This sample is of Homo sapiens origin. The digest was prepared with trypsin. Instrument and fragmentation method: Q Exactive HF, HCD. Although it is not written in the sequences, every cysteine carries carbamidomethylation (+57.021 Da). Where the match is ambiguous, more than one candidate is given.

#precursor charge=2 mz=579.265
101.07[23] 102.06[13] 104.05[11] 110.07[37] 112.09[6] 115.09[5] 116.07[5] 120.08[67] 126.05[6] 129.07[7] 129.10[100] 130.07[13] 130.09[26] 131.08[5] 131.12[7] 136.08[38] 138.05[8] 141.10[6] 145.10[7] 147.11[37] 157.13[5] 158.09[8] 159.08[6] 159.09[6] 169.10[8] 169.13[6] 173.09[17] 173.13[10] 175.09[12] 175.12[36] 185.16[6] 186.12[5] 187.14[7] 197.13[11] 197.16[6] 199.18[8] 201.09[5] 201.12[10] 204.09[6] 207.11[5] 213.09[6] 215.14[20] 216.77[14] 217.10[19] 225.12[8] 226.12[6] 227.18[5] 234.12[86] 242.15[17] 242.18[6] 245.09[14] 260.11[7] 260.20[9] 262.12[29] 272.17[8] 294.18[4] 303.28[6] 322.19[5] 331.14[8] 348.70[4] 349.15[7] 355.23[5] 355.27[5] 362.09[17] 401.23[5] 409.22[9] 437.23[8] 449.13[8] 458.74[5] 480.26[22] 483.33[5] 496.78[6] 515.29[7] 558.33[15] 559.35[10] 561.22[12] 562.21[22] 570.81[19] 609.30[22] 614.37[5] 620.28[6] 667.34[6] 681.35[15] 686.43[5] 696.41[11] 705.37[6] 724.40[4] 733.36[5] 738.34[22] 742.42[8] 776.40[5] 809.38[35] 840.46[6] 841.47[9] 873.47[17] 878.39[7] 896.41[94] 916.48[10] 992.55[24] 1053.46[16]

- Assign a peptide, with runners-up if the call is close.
  NFSAEEASFR
P(correct): 0.99

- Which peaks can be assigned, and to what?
  175.12  y1
322.19  y2
409.22  y3
480.26  y4
609.30  y5
738.34  y6
809.38  y7
896.41  y8
262.12  b2
349.15  b3
158.09  y1-17
878.39  y8-18
245.09  b2-17
331.14  b3-18
234.12  a2
102.06  imm(E)
112.09  imm(R-17)
120.08  imm(F)
Further peaks fit a co-eluting peptide: KLLQMQPAQHGEIIK (3+), giving y1 147.11, b2 242.18, y2 260.20, b3 355.27, b4 483.33, y5 559.35, b5 614.37, y6 696.41, y9 992.55